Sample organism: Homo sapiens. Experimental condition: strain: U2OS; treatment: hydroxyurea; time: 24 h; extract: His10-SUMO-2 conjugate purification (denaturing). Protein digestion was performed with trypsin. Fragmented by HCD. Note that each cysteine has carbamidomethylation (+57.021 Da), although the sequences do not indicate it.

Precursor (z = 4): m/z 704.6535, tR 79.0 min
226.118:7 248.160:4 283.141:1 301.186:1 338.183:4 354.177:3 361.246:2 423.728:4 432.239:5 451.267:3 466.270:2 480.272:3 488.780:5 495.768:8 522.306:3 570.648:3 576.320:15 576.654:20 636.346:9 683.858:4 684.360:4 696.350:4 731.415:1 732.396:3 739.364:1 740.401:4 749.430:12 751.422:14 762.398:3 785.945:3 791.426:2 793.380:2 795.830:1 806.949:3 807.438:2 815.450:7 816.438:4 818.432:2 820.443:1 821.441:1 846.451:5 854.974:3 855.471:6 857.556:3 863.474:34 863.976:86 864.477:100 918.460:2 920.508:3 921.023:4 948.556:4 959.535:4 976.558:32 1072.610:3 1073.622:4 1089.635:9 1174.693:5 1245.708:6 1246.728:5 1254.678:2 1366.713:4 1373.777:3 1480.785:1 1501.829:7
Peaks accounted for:
y2: 248.160
y3: 361.246
y7: 857.556
y9: 1073.622
y10: 1174.693
y11: 1245.708
y12: 1373.777
y14: 1501.829
y14++: 751.422
y15++: 815.450
y16++: 863.976
y16+++: 576.320
y17++: 920.508
b3: 338.183
b4: 451.267
b5: 522.306
b6: 636.346
b7: 749.430
b8: 863.474
b8++: 432.239
b9: 976.558
b9++: 488.780
b10: 1089.635
b15++: 785.945
y15-NH3++: 806.949
y16-H2O++: 854.974
y16-NH3++: 855.471
b7-H2O: 731.415
b7-NH3: 732.396
b8-NH3: 846.451
b8-NH3++: 423.728
b9-NH3: 959.535
b9-NH3++: 480.272
b10-NH3: 1072.610
int(PQ): 226.118
int(PQG): 283.141
int(PQGA): 354.177
y16+++ M+1: 576.654
y16++ M+1: 864.477
Candidate peptides:
#1 TVHLANLNLLPQGAQATSELRQVLTK - 0.99
Mods: none
Explained intensity: 86%
Backbone bonds with an ion: 17 of 25
Species: Homo sapiens
Measured neutral mass: 2814.585 Da
Stretches of unproven order: T1-H3, G13-A14, S18-E19, L20-V23, T25-K26